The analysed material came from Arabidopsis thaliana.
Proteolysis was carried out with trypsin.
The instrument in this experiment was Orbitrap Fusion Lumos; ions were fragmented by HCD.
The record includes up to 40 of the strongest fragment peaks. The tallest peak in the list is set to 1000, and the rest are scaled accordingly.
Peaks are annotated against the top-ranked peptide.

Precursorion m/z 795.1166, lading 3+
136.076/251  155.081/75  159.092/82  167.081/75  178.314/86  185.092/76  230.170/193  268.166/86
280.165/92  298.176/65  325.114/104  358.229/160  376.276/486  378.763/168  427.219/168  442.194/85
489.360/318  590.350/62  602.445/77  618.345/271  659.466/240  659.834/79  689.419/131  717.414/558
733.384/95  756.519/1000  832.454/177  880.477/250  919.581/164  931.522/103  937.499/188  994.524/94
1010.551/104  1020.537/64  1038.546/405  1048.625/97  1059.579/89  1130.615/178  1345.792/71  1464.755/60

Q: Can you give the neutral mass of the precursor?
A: By the relation M = (m/z − 1.00728) × 3, M is 2382.328 Da.

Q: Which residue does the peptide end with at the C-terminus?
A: K, lysine.

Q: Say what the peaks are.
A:
- y(1), 376.276
- y(2), 489.360
- y(3), 602.445
- y(4), 659.466
- y(5), 756.519
- y(5)++, 378.763
- y(6), 919.581
- y(7), 1048.625
- y(10), 1345.792
- b(2), 358.229
- b(4), 618.345
- b(5), 717.414
- b(6), 880.477
- b(7), 937.499
- b(8), 1038.546
- b(12), 1464.755
- b(8)-H2O, 1020.537
- a(4), 590.350
- a(5), 689.419
- a(8), 1010.551
- internal PG, 155.081
- internal PS-H2O, 167.081
- internal PS, 185.092
- internal PGL, 268.166
- internal PSL-H2O, 280.165
- internal PSL, 298.176
- internal PSLE, 427.219
- Y immonium, 136.076
- cleaved tag, 230.170

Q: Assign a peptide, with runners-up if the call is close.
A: [+229.1629]-GAPYVYGTPSLEYPGLIK[+229.1629]
Certainty: secure

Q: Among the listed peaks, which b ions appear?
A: b2, b4, b5, b6, b7, b8 and b12.

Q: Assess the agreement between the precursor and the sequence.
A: Calculated m/z 795.1153 implies an error of +1.6 ppm.